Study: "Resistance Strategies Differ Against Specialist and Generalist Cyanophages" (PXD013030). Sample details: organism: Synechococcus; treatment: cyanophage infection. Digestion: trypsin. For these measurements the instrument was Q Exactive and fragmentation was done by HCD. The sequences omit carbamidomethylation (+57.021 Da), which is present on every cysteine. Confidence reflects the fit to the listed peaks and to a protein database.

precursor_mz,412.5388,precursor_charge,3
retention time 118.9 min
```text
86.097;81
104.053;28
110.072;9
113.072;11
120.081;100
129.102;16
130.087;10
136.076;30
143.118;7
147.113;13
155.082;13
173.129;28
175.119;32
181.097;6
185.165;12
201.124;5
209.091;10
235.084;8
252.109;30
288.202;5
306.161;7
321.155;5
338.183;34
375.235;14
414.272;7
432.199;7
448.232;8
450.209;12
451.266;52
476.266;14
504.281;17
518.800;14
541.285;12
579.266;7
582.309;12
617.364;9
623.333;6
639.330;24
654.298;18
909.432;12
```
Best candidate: NHPTFGMLYR (very strong)
Modified residues: none | Molecular formula: C56H82N16O14S | Calculated mass: 1234.5917 Da | Mass error: +2.3 ppm | Intensity explained: 66% | Backbone bonds with an ion: 7 of 9 | Measured neutral mass: 1234.595 Da | Termini: one end was not made by the enzyme
Peak annotations:
175.119  y1
338.183  y2
451.266  y3
582.309  y4
639.330  y5
252.109  b2
450.209  b4
654.298  b6
321.155  y2-NH3
235.084  b2-NH3
432.199  b4-H2O
579.266  b5-H2O
86.097  imm(L/I)
104.053  imm(M)
110.072  imm(H)
120.081  imm(F)
136.076  imm(Y)